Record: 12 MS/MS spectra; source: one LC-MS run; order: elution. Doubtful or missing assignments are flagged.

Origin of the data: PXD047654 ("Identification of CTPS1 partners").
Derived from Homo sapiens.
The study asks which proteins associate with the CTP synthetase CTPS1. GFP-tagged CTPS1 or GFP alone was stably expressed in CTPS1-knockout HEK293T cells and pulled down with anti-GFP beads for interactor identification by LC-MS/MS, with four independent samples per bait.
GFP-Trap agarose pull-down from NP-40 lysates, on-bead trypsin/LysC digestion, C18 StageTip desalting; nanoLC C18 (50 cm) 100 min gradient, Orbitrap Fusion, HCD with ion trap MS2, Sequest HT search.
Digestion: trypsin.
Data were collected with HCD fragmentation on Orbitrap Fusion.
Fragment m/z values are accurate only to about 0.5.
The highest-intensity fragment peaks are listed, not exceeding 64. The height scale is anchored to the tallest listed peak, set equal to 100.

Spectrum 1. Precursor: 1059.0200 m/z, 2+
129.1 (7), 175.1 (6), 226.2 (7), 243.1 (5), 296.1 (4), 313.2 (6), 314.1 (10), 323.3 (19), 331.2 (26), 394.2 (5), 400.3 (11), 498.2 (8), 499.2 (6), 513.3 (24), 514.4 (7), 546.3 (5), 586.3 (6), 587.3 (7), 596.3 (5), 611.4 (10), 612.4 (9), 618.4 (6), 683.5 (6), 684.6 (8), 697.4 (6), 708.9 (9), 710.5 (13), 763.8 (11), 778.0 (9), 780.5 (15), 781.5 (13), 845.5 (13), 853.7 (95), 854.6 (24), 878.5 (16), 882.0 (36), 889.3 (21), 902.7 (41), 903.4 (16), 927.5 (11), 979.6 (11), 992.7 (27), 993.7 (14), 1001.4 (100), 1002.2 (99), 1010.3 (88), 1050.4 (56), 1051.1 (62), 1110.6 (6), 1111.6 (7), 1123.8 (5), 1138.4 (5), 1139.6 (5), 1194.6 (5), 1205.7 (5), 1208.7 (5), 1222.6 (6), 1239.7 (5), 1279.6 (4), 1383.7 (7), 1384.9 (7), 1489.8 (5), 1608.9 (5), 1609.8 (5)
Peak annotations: y1-H2O = 129.1; b2-NH3 = 226.2; b2 = 243.1; b3-H2O = 296.1; y3-H2O = 313.2; b3 = 314.1; y3 = 331.2; b4-NH3 = 394.2; y4-H3PO4 = 400.3; y4 = 498.2; y5-H3PO4 = 513.3; y5-H3PO4 iso1 = 514.4; y5 = 611.4; b6-H2O = 618.4; y7-H3PO4 = 683.5; y6 = 710.5; y8-H3PO4 = 780.5; y17-H3PO4^2 = 853.7; y8 = 878.5; y18-H3PO4^2 = 889.3; y17^2 = 902.7; y9 = 979.6; b10-H2O = 992.7; b10-H2O iso1 = 993.7; p-H3PO4^2 = 1010.3; p-H2O^2 = 1050.4; y11 = 1208.7; b12-NH3 = 1222.6; b12 = 1239.7; y14-H3PO4 = 1383.7; y14-H3PO4 iso1 = 1384.9; b15-NH3 = 1489.8; y16-H3PO4 = 1608.9
Matches: {"QNAPPKGTDTQTPAVLS[Phospho]PSK": "high"}

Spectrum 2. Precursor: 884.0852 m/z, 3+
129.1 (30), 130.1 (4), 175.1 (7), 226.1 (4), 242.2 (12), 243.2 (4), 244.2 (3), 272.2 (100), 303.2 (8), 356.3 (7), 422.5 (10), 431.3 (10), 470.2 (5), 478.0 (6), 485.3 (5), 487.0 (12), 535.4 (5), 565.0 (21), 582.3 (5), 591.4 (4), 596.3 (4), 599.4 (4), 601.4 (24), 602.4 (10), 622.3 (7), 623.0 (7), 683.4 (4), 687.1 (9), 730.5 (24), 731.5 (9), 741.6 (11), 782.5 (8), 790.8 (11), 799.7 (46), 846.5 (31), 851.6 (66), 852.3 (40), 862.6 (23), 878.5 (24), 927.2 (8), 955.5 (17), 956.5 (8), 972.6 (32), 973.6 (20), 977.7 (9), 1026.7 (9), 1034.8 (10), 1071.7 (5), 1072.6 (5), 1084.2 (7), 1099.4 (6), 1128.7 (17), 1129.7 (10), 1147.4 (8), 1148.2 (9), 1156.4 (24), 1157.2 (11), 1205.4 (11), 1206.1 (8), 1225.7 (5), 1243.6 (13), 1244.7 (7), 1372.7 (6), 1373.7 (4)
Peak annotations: y1 = 175.1; b2 = 242.2; y2 = 303.2; b3 = 356.3; y7^2 = 422.5; y3 = 431.3; b4 = 485.3; y8^2 = 487.0; y10^2 = 565.0; b5-NH3 = 582.3; b5 = 599.4; y5 = 601.4; y5 iso1 = 602.4; y11^2 = 622.3; b6-NH3 = 683.4; y12^2 = 687.1; y6 = 730.5; y6 iso1 = 731.5; b14-H3PO4^2 = 741.6; y14^2 = 799.7; y22^3 = 846.5; p-H3PO4^3 = 851.6; y16-H3PO4^2 = 862.6; p-H2O^3 = 878.5; y17-H3PO4^2 = 927.2; b9-H3PO4 or y8-NH3 = 955.5; y8 = 972.6; y8 iso1 = 973.6; y18-H3PO4^2 = 977.7; y18^2 = 1026.7; y19-H3PO4^2 = 1034.8; y9 = 1071.7; y10 = 1128.7; y10 iso1 = 1129.7; y20^2 = 1148.2; y21-H3PO4^2 = 1156.4; y21^2 = 1205.4; y11-H2O = 1225.7; y11 = 1243.6; y11 iso1 = 1244.7; y12 = 1372.7; y12 iso1 = 1373.7
Matches: {"IKNENTEGS[Phospho]PQEDGVELEGLKQR": "high"}

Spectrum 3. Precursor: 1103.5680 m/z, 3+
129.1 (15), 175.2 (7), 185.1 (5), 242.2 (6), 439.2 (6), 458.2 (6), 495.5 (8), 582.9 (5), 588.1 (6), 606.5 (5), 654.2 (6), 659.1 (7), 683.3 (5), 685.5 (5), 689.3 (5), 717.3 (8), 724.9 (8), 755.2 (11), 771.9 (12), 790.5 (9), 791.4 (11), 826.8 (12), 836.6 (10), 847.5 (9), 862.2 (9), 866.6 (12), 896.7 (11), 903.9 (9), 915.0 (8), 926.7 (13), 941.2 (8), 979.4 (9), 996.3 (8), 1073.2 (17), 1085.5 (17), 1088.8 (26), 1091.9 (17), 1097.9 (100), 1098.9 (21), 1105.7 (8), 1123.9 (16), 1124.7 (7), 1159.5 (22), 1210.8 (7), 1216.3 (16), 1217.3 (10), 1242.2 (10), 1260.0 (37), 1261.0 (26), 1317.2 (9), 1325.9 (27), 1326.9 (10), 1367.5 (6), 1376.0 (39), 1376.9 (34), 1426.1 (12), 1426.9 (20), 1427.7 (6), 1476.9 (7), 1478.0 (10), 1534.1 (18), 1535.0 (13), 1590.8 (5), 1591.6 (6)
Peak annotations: y1 = 175.2; b2 = 242.2; y4 = 458.2; b6 = 659.1; b20^3 = 717.3; b22^3 = 755.2; b7 = 790.5; b17^2 = 896.7; y20^2 = 1073.2; y10-NH3 = 1085.5; y21^2 = 1123.9; y11 or y22^2 = 1159.5; y23^2 = 1216.3; y24^2 = 1260.0; y26^2 = 1376.0; b27^2 or y27^2 = 1426.1; y28^2 = 1476.9; y29^2 = 1534.1; y30^2 = 1590.8
Matches: {"KLNTTTMSNATANSSIRPIFGGTVYHSPVSR as its M+1 isotope": "fairly high"}

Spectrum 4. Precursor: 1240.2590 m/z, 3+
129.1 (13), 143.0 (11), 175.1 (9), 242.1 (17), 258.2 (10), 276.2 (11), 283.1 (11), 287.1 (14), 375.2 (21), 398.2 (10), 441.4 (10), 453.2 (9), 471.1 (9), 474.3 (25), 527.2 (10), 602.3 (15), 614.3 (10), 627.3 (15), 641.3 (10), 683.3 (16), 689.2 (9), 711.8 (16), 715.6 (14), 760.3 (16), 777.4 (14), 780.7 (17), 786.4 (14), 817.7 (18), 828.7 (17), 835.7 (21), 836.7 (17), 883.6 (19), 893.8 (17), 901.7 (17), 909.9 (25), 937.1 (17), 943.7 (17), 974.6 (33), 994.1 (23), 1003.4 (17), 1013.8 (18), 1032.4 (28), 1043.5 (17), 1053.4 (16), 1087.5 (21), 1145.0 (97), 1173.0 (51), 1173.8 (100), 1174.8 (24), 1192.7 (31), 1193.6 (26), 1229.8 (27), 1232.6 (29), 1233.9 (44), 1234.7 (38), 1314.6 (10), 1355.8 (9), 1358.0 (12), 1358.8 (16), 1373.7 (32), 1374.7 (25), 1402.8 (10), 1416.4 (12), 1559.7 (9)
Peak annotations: y1-H2O = 129.1; b2 = 143.0; y2-H2O = 258.2; y2 = 276.2; b4 = 287.1; y3 = 375.2; b6-H2O = 453.2; b6 = 471.1; y4 = 474.3; y5 = 602.3; b8-H2O = 627.3; y6 = 715.6; b9 = 760.3; y14^2 = 780.7; y7 or b17^2 = 828.7; y8 = 943.7; y18^2 = 974.6; b20^2 = 994.1; b11 = 1003.4; y19^2 = 1032.4; y32^3 = 1145.0; y22^2 = 1173.0; y34^3 = 1192.7; y23^2 = 1229.8; p-H2O^3 = 1233.9; y11 = 1314.6; b14 = 1373.7; b14 iso1 = 1374.7; y14 = 1559.7
Matches: {"AAGSPSSSDQDEKLPGQDESTAGTSEQNDILKVVEK as its M+1 isotope": "high"}

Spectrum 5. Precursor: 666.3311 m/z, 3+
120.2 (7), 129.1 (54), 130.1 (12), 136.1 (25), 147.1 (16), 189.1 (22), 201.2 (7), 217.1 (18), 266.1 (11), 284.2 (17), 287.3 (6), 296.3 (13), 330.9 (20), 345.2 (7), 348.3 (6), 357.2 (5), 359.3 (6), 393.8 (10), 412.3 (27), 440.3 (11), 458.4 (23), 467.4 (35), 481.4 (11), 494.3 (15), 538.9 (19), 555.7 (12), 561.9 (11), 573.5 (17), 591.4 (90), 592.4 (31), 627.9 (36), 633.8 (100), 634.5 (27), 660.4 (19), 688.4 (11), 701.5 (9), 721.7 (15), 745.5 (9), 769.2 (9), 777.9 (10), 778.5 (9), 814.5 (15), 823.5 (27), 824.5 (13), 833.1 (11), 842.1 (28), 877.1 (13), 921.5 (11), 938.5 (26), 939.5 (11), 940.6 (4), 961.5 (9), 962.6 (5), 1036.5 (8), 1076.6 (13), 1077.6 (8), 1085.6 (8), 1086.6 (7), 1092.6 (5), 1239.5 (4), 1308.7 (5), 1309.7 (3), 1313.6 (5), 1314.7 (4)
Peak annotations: immonium F = 120.2; y1-H2O = 129.1; immonium Y = 136.1; y1 = 147.1; a2 = 189.1; b2 = 217.1; y2-H2O = 266.1; y2 = 284.2; y5^2 = 296.3; y6-H3PO4^2 = 330.9; b3 = 345.2; y7-H3PO4^2 = 412.3; b4-H2O = 440.3; b4 = 458.4; b8^2 = 481.4; y4 = 494.3; b9^2 = 538.9; y5 = 591.4; p-H3PO4^3 = 633.8; b6 = 701.5; y12-H3PO4^2 = 721.7; y13-H3PO4^2 = 777.9; b7 = 814.5; y7-H3PO4 = 823.5; y7-H3PO4 iso1 = 824.5; y14-H3PO4^2 = 842.1; b15-H3PO4^2 = 877.1; y7 = 921.5; y8-H3PO4 = 938.5; y8-H3PO4 iso1 = 939.5; b8 = 961.5; b8 iso1 = 962.6; y8 = 1036.5; b9 = 1076.6; b9 iso1 = 1077.6; y9-H3PO4 = 1085.6; y9-H3PO4 iso1 = 1086.6; b10 = 1239.5; b11-H3PO4 = 1308.7; b11-H3PO4 iso1 = 1309.7; y11-H3PO4 = 1313.6; y11-H3PO4 iso1 = 1314.7
Matches: {"SEKLKDLFDYS[Phospho]PPLHK": "high"}

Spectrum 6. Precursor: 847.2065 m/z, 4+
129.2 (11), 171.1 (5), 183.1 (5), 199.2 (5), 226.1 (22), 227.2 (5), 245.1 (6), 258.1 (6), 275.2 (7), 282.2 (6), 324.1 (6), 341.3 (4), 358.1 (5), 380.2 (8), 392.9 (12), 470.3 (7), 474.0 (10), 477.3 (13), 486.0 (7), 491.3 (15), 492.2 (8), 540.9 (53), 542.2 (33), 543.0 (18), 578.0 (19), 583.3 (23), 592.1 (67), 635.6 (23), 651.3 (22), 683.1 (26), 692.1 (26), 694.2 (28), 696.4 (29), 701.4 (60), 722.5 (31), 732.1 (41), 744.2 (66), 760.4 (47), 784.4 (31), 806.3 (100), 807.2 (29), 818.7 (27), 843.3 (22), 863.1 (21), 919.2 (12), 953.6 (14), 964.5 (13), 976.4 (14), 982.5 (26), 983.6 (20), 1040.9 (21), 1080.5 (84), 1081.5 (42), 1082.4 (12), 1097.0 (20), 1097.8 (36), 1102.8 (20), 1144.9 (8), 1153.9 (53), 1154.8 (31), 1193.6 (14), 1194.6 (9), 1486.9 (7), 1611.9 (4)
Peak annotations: y1-H2O = 129.2; b2 = 171.1; y2-NH3 = 258.1; y2 = 275.2; y7-H3PO4^2 = 392.9; b9^2 = 474.0; y4 = 491.3; y9^2 = 540.9; b10^2 = 542.2; b11^2 = 592.1; b12^2 = 635.6; b18^3 = 651.3; b13^2 = 692.1; b19^3 = 694.2; y6 = 701.4; b20^3 = 732.1; y7-H3PO4 = 784.4; b15^2 = 806.3; b18^2 = 976.4; y9-H3PO4 = 982.5; b19^2 = 1040.9; y9 = 1080.5; y9 iso1 = 1081.5; b20^2 = 1097.0; y19^2 = 1102.8; b21-H2O^2 = 1144.9; b21^2 = 1153.9; y10 = 1193.6; y10 iso1 = 1194.6; y26-H2O^2 = 1486.9
Matches: {"IGPKKPLPDHVSIVEPKDEILPTT[Phospho]PISEQK": "fairly high"}

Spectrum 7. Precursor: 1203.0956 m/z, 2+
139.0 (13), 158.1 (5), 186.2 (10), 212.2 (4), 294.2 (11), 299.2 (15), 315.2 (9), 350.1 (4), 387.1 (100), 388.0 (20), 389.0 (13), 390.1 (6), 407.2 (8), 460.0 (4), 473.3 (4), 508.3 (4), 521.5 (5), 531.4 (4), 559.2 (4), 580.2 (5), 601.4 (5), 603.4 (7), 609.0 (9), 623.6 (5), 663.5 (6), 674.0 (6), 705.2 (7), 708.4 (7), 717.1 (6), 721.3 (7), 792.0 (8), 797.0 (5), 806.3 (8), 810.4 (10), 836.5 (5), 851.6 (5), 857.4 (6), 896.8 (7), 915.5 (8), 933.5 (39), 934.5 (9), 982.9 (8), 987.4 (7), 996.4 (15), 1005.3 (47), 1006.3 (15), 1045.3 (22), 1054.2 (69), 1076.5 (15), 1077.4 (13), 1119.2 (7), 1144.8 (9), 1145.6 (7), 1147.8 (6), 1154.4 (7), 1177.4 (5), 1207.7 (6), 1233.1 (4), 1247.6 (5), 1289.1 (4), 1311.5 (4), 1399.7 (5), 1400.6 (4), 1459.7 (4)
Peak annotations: a2 = 158.1; b2 = 186.2; b3 = 299.2; y3 = 315.2; y5 = 473.3; b7 = 705.2; y7-H2O = 721.3; b8 = 806.3; y8 = 836.5; y9-H2O = 915.5; y9 = 933.5; y9 iso1 = 934.5; y20-H3PO4^2 or y19^2 = 1005.3; y20-H2O^2 or b21-H3PO4^2 = 1045.3; y20^2 = 1054.2; y13 = 1399.7
Matches: {"NALPPVLTTVNGQS[Phospho]PPEHSAPAK": "fairly high"}

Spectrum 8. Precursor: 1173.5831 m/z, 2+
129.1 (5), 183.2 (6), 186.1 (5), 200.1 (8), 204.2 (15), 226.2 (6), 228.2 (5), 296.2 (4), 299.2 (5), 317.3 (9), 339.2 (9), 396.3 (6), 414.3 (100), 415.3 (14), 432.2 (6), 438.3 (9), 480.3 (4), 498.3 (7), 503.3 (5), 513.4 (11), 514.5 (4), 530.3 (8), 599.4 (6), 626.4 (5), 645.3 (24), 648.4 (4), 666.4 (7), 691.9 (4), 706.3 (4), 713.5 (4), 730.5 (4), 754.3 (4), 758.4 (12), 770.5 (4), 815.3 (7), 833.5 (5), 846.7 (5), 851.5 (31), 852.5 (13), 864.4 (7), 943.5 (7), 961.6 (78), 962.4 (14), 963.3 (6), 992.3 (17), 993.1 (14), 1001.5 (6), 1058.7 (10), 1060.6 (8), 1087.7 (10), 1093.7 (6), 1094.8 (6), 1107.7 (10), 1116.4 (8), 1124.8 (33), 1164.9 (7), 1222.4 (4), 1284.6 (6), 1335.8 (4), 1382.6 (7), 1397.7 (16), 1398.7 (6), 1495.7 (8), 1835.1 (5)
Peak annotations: no assignments
Matches: not identified

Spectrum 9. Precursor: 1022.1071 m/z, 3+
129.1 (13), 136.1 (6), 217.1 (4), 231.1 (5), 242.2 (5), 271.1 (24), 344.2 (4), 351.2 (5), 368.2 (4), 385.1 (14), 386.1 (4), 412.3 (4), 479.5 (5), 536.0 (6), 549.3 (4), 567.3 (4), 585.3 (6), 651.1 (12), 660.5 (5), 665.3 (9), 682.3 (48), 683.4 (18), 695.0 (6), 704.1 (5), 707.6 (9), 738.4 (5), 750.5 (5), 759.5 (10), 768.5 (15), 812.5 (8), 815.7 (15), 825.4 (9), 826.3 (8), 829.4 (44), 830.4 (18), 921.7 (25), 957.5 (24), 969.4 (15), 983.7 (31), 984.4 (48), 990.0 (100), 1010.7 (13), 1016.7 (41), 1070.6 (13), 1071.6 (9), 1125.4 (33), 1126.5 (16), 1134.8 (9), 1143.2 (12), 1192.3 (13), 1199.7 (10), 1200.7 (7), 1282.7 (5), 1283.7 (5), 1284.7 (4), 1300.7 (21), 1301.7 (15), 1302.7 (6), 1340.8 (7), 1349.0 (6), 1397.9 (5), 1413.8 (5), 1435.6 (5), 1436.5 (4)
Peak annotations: immonium Y = 136.1; b2 = 217.1; y2 = 271.1; y3-NH3 = 368.2; y3 = 385.1; y3 iso1 = 386.1; y9^2 = 536.0; y5-H2O = 567.3; y5 = 585.3; y11^2 = 651.1; y6-NH3 = 665.3; y6 = 682.3; y6 iso1 = 683.4; y12^2 = 707.6; b6 = 738.4; y7-NH3 = 812.5; y14^2 = 815.7; b7 = 825.4; y7 = 829.4; y7 iso1 = 830.4; y16^2 = 921.7; y8 = 957.5; b9 = 969.4; y26^3 = 983.7; y9 = 1070.6; y9 iso1 = 1071.6; b11-H3PO4 = 1125.4; b11-H3PO4 iso1 = 1126.5; b21-H3PO4^2 = 1143.2; b21^2 = 1192.3; y10 = 1199.7; y10 iso1 = 1200.7; y11-H2O = 1282.7; y11-NH3 = 1283.7; y11-NH3 iso1 = 1284.7; y11 = 1300.7; y11 iso1 = 1301.7; b24^2 = 1340.8; b25-H3PO4^2 = 1349.0; b25^2 = 1397.9; y12 = 1413.8; b13 = 1435.6; b13 iso1 = 1436.5
Matches: {"DTYSDRSGSSS[Phospho]PDSEITELKFPSINHD": "medium", "DTYSDRSGSS[Phospho]SPDSEITELKFPSINHD": "very low"}
The peaks do not settle the modification site.

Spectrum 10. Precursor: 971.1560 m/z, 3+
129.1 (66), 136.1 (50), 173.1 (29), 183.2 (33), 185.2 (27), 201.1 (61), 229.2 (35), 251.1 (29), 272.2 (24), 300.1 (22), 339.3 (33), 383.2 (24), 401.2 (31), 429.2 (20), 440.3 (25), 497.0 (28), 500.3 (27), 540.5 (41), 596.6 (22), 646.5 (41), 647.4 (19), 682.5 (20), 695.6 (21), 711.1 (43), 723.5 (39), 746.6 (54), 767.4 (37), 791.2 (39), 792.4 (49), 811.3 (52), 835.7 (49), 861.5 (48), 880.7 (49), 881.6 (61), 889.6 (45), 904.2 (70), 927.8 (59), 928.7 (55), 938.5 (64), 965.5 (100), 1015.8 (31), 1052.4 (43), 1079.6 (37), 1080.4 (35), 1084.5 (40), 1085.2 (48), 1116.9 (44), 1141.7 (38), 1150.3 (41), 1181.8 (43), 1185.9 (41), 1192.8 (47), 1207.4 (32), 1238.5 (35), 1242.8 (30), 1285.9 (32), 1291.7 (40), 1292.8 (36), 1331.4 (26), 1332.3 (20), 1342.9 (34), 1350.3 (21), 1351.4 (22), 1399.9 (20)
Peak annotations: no assignments
Matches: unassigned

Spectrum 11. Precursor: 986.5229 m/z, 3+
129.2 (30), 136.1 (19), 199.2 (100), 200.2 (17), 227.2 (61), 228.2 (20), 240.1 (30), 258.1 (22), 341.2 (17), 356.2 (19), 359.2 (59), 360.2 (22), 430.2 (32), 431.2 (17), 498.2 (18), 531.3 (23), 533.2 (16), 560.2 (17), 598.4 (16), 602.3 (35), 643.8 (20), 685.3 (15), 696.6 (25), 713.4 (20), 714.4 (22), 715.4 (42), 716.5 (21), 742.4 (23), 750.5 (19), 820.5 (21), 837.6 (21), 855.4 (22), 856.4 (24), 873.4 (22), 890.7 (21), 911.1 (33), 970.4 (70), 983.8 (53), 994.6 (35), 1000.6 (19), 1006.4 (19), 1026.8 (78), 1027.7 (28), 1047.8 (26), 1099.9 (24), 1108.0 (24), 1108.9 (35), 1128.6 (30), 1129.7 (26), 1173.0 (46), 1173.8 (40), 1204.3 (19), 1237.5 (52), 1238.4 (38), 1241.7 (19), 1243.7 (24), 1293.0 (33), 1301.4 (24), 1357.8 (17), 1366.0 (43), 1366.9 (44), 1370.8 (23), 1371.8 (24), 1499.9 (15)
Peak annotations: y1-H2O = 129.2; immonium Y = 136.1; a2 = 199.2; b2 = 227.2; y3-H2O = 341.2; b3 = 356.2; y3 = 359.2; y4 = 430.2; y5 = 531.3; y6 = 602.3; y7 = 715.4; y7 iso1 = 716.5; b6 = 742.4; y24^3 = 911.1; y18^2 or b16-H2O^2 = 970.4; b8-H2O = 1000.6; y19^2 = 1026.8; y20^2 = 1108.0; y11 = 1128.6; y11 iso1 = 1129.7; y21^2 = 1173.0; y22^2 = 1237.5; y12 = 1241.7; y23^2 = 1301.4; y24^2 = 1366.0; y13 = 1370.8; y13 iso1 = 1371.8
Matches: {"LIEQEEYLNVQVKELEANVLATAPDK as its M+1 isotope": "medium", "LIEQEEYLNVQVKELEAN[Deamidated]VLATAPDK": "very low"}
The 1 Da shift has two readings: isotope or deamidation.

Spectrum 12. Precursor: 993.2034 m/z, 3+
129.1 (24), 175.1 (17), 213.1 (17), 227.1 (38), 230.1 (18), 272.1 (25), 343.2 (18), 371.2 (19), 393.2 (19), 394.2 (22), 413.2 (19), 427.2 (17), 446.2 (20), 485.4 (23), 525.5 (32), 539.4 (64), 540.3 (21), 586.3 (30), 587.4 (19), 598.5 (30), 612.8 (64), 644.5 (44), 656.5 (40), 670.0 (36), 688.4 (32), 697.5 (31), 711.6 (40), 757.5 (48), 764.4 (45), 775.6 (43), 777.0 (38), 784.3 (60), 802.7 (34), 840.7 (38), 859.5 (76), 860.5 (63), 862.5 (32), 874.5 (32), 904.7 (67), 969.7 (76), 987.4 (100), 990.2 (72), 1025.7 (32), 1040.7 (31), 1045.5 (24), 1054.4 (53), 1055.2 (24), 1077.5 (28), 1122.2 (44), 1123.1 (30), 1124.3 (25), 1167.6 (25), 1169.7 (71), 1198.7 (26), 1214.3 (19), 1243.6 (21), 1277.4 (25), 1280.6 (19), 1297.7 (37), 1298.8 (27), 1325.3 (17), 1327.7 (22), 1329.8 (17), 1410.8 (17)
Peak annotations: a1 = 129.1; y1 = 175.1; b2 = 272.1; y3 = 343.2; y4-NH3 = 427.2; b10^2 = 612.8; y6 = 644.5; y7 = 757.5; b13^2 = 784.3; b14^2 = 840.7; b15^2 = 904.7; b17^2 = 1025.7; y10 = 1040.7; b18^2 = 1054.4; b9 = 1077.5; b20^2 = 1167.6; y11 = 1169.7; y12 = 1297.7; y12 iso1 = 1298.8
Matches: {"RDPNVTEQHFLTQLQELGILSLTPAR as its M+1 isotope": "fairly high", "RDPNVTEQHFLTQ[Deamidated]LQELGILSLTPAR": "very low"}
The 1 Da shift has two readings: isotope or deamidation.